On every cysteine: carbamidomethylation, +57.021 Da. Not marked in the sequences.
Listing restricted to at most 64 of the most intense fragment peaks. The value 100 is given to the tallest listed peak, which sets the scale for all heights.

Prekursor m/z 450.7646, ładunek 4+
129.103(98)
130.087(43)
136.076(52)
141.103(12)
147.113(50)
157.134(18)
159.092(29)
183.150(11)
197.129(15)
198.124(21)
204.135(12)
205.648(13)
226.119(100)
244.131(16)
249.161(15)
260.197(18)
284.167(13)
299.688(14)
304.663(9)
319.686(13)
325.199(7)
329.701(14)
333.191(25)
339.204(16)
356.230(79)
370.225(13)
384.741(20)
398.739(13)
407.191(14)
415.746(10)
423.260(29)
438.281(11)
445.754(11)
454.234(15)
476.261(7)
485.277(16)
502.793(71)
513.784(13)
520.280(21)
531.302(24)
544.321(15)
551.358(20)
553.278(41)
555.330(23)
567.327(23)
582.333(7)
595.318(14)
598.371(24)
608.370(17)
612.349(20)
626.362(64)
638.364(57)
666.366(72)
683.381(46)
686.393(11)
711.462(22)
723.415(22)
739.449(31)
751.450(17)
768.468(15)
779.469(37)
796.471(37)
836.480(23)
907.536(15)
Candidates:
- ELKPSQLLWFQLLGK (probable)
Monoisotopic mass: 1799.0345 Da; Mass error: -2.9 ppm; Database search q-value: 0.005; Source protein: Protein C3orf33 (C3orf33, Q6P1S2); Species: Homo sapiens; Precursor neutral mass: 1799.029 Da
Marked peaks: y1 (147.113) | y2 (204.135) | y8++ (502.793) | y13++ (779.469) | b5 (555.330) | b6 (683.381) | b7 (796.471) | b7++ (398.739) | y1-H2O (129.103) | y1-NH3 (130.087) | b6-H2O++ (333.191) | a7 (768.468) | W immonium (159.092)

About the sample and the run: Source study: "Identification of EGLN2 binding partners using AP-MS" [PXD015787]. The sample originates from Homo sapiens. Recorded for this sample: material: cell lysate GST pull-down; extract: GST affinity purification, tryptic peptides. Digestion: trypsin. Data were collected with HCD fragmentation on Q Exactive.